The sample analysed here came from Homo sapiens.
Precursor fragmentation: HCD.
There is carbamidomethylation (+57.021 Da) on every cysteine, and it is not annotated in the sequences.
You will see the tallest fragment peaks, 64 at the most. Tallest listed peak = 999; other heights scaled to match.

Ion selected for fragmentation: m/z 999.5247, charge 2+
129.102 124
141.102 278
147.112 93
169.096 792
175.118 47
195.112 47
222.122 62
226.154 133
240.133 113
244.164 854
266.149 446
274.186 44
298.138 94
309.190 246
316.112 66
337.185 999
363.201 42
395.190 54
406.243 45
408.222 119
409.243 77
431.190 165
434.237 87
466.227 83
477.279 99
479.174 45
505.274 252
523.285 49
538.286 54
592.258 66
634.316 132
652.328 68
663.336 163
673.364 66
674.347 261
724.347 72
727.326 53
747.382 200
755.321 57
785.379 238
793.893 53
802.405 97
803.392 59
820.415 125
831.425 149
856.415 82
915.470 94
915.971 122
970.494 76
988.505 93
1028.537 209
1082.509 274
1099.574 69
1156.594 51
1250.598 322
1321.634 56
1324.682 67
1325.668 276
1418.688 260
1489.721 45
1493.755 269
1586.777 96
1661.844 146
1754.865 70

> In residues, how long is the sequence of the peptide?
20 residues.

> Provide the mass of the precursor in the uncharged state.
Neutral mass: 1997.035 Da; formula: (m/z − 1.00728) × 2.

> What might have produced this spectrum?
PAPAPAPAPEAPKEPAFDPK
Conf.: 0.99
Close rivals: none

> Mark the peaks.
129.10 y(1)-H2O | 141.10 a(2) | 147.11 y(1) | 169.10 b(2) | 226.15 y(2)-H2O | 240.13 internal APA | 244.16 y(2) | 266.15 b(3) | 298.14 internal APE | 309.19 a(4) | 337.19 b(4) | 395.19 internal PAPE | 406.24 a(5) | 431.19 internal PAFD | 434.24 b(5) | 466.23 internal PAPEA | 477.28 a(6) | 505.27 b(6) | 523.29 internal PEAPK | 652.33 internal PEAPKE | 663.34 y(12)++ | 673.36 b(8) | 674.35 y(6) | 747.38 y(14)++ | 785.38 y(7)-H2O | 803.39 y(7) | 820.42 b(17)++ | 831.43 y(16)++ | 915.47 y(18)++ | 915.97 y(18)++ M+1 | 970.49 b(11) | 1028.54 y(9) | 1099.57 y(10) | 1324.68 b(14) | 1325.67 y(12) | 1493.76 y(14) | 1661.84 y(16) | 1754.87 b(18)

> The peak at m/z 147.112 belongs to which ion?
The m/z 147.112 peak is y(1), meaning the last residue (K), charge 1+.

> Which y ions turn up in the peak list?
y1, y2, y6, y7, y9, y10, y12, y14, y16 and y18.

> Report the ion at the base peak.
What appears at m/z 337.185 is b(4), namely the first 4 residues (PAPA), charge 1+.

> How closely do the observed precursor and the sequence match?
Error +4.5 ppm vs. calculated m/z 999.5202.